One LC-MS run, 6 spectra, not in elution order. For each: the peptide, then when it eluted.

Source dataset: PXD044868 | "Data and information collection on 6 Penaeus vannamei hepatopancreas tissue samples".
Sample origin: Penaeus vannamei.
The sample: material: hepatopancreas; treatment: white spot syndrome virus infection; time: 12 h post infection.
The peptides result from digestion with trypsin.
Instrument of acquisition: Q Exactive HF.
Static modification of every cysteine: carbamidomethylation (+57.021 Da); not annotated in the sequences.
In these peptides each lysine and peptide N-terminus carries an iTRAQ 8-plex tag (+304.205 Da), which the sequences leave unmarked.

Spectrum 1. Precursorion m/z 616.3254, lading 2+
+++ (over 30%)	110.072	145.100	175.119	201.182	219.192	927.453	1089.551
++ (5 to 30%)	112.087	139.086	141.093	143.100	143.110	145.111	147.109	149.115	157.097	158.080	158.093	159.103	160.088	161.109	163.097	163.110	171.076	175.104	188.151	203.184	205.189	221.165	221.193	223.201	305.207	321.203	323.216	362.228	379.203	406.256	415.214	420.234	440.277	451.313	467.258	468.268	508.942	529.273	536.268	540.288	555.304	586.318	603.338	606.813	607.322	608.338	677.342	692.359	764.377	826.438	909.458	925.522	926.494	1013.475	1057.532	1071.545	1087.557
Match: YSHHLDR, probability 90%
Fragment ions: y1 (175.119), immonium H (110.072), y6 (764.377), parent-H2O^2 (607.322), y4 (540.288), b1 (468.268), b6 (1057.532), b4^2 (415.214), b3 (692.359), b2 (555.304), y5 (677.342), y1-NH3 (158.093), immonium R-NH3 (112.087), b6^2 (529.273), a1 (440.277)
RT (min): 14.5

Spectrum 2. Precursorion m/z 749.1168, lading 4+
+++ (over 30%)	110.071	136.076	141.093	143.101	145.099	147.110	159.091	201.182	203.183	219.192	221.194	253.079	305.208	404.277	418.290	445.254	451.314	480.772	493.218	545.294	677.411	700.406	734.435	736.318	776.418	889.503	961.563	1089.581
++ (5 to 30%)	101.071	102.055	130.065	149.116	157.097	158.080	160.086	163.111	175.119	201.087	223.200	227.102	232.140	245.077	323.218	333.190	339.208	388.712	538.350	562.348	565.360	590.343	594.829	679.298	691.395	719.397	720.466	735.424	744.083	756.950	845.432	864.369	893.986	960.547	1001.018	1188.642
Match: VGETFEKLEDEDEQGWCTGR, probability 99%
Fragment ions: y6 (736.318), b1 (404.277), immonium W (159.091), y4 (493.218), b7^2 (700.406), y1 (175.119), b4 (691.395), immonium E (102.055), b3 (590.343), y2 (232.140), y5 (679.298), y3 (333.190), y7 (864.369), immonium Q (101.071), b8^2 (756.950), b12^2 (1001.018), a3 (562.348)
Another precursor seems to contribute: SGAAQGLAEVVGGLGPEK [z=3] - y1 (451.314), y3 (677.411), b5 (719.397), y4 (734.435), b6 (776.418), b7 (889.503), b8 (960.547), y7 (961.563), b9 (1089.581)
RT (min): 47.6

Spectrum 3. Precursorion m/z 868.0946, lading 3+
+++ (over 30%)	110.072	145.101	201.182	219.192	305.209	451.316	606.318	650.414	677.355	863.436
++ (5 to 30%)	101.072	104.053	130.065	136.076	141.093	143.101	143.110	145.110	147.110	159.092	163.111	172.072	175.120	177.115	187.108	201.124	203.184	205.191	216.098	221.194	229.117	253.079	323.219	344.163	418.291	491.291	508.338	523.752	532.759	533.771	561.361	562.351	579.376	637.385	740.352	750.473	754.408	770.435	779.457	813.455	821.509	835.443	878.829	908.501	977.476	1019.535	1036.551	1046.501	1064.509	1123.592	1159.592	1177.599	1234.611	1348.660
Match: WDAWNSLGNMSQEEAQK, probability 99%
Fragment ions: y1 (451.316), y3 (650.414), b3 (677.355), b2 (606.318), b4 (863.436), y2 (579.376), immonium W (159.092), y4 (779.457), b1 (491.291), b5 (977.476), y2-NH3 (562.351), b6 (1064.509), y5 (908.501), y7 (1123.592), b6-H2O (1046.501), int SQ (216.098), b9 (1348.660), immonium M (104.053), y6 (1036.551), immonium Q (101.072), b7 (1177.599), b7-H2O (1159.592), y6-NH3 (1019.535), b8 (1234.611), y2-H2O (561.361), int GN (172.072), int SL (201.124), a4 (835.443)
RT (min): 49.7

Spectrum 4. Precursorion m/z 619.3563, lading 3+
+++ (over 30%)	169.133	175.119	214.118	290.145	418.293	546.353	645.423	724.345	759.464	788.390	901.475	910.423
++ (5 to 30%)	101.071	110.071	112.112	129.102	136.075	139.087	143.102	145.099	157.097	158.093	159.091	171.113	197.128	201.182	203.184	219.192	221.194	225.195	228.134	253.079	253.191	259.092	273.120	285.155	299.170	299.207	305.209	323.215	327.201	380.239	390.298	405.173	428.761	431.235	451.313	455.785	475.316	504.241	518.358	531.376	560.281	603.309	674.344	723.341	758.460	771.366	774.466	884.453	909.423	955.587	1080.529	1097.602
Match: IGAVNPVLNAVVDDR, probability 99%
Fragment ions: b5 (759.464), y2 (290.145), b3 (546.353), y1 (175.119), int VN (214.118), b1 (418.293), y8 (901.475), y7 (788.390), int PV-CO (169.133), b4 (645.423), b2 (475.316), y5 (603.309), y4 (504.241), y6 (674.344), int VLN (327.201), y10 (1097.602), int PV (197.128), a3 (518.358), int AV (171.113), b7 (955.587), int LN (228.134), int LNA (299.170), y7-NH3 (771.366), int AVN (285.155), y1-NH3 (158.093), y3 (405.173), y2-NH3 (273.120), a1 (390.298), y8-NH3 (884.453)
RT (min): 53.0

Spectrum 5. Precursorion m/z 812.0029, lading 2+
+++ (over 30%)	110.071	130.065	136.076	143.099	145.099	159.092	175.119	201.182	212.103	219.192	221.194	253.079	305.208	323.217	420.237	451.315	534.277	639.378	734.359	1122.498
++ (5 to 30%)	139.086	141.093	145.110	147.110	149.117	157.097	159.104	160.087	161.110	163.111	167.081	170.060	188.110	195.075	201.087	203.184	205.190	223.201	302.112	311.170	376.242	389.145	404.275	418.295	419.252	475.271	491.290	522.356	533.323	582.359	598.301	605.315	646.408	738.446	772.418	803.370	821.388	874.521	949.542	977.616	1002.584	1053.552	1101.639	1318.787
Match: DLILDQVAK, probability 99%
Fragment ions: y1 (451.315), b1 (420.237), b2 (533.323), b3 (646.408), b5 (874.521), y2 (522.356), b6 (1002.584), b7 (1101.639)
RT (min): 42.8

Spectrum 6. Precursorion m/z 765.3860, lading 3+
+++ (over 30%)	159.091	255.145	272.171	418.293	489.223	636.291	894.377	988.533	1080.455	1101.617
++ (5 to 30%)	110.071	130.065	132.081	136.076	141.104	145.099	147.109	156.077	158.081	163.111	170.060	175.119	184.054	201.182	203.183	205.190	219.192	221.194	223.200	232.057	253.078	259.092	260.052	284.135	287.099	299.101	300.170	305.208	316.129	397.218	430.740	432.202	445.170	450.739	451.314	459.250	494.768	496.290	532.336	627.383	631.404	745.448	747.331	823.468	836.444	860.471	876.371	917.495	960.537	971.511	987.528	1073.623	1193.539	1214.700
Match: LNVNDGALLWEEFGCPR, probability 99%
Fragment ions: immonium W (159.091), b7 (988.533), y8 (1080.455), y7 (894.377), b8 (1101.617), y2 (272.171), y5 (636.291), y4 (489.223), b1 (418.293), y2-NH3 (255.145), b6 (917.495), b2 (532.336), b9 (1214.700), b3 (631.404), y1 (175.119), y9 (1193.539), b5 (860.471), y3 (432.202), int WE (316.129), a7 (960.537), int WEE (445.170), int LW (300.170), b7-NH3 (971.511), y7-H2O (876.371), b4 (745.448), int EE (259.092), int NDG (287.099), a8 (1073.623)
RT (min): 55.0